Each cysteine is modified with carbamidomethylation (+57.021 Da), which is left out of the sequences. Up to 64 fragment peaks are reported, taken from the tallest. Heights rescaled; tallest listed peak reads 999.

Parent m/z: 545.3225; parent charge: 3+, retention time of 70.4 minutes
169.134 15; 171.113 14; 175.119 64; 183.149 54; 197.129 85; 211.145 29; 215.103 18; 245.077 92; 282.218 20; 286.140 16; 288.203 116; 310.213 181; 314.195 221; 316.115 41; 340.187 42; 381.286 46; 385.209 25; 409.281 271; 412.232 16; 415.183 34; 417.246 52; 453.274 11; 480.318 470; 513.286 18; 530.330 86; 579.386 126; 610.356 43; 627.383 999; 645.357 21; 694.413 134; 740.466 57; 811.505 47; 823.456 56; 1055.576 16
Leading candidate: (+26.02)-LGIVAVDEAIPLELR
Conf.: 0.90
Source protein: Phycobilisome 32.1 kDa linker polypeptide, phycocyanin-associated, rod 2 (cpcC2, P73204)
Residues: 10-24
Species: Synechocystis sp.
Neutral mass: 1632.946 Da
Peaks accounted for:
  627.38 y5
  480.32 b5
  409.28 b4
  314.20 y5(2+)
  310.21 b3
  694.41 b7
  579.39 b6
  288.20 y2
  245.08 internal DE
  530.33 y4
  197.13 b2
  175.12 y1
  740.47 y6
  823.46 b8
  183.15 internal IP-CO
  417.25 y3
  811.51 y7
  381.29 a4
  610.36 y5-NH3
  340.19 internal PLE
  316.12 internal DEA
  415.18 internal AVDE
  211.15 internal IP
  385.21 internal VAVD
  282.22 a3
  215.10 internal VD
  1055.58 y9
  286.14 internal AVD
  169.13 a2
  171.11 internal GI
  453.27 internal IPLE

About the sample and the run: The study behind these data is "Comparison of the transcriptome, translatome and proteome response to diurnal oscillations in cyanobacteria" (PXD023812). The sample analysed here came from Synechocystis sp. PCC 6803 substr. GT-I. Experimental condition: strain: PCC 6803 substrain GT-I; material: cells; medium: BG-11; setting: turbidostat photobioreactor, artificial day-night light regime, 7% CO2. Enzymatic digestion was performed using trypsin. Fragment spectra were generated by HCD and measured on Q Exactive HF.